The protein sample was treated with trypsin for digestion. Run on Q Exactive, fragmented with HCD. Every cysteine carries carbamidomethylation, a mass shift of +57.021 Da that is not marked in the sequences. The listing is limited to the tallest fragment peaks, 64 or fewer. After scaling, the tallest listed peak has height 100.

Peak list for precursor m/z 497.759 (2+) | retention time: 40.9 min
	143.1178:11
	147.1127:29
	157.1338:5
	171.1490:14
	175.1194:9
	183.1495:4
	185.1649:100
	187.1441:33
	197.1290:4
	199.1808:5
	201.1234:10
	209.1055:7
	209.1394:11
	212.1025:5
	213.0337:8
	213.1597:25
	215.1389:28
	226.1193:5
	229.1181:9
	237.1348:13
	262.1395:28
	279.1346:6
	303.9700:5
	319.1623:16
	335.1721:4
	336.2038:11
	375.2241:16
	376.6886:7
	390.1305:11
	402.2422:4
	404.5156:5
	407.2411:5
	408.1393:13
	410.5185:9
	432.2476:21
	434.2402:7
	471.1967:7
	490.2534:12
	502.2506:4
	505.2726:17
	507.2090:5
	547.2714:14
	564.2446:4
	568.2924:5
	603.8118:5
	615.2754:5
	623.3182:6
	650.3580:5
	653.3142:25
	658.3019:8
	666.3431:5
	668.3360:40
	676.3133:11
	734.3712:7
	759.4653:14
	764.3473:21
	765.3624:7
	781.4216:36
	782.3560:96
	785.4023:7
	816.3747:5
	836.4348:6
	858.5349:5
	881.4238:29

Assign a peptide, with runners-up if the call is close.
LVEYDIDK [very strong, 99%]

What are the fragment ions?
147.1127 = y1 | 185.1649 = a2 | 201.1234 = VE-CO internal | 213.1597 = b2 | 229.1181 = VE internal | 262.1395 = y2 | 375.2241 = y3 | 390.1305 = EYD-H2O internal | 408.1393 = EYD internal | 490.2534 = y4 | 507.2090 = VEYD internal | 653.3142 = y5 | 764.3473 = y6-H2O | 782.3560 = y6 | 881.4238 = y7
Likely co-fragmented peptide: VVHAFDM(ox)EDLGDK, charge 3, m/z 497.90; its peaks: 319.1623 = y3 | 336.2038 = b3 | 407.2411 = b4 | 432.2476 = y4 | 547.2714 = y5 | 676.3133 = y6 | 816.3747 = b7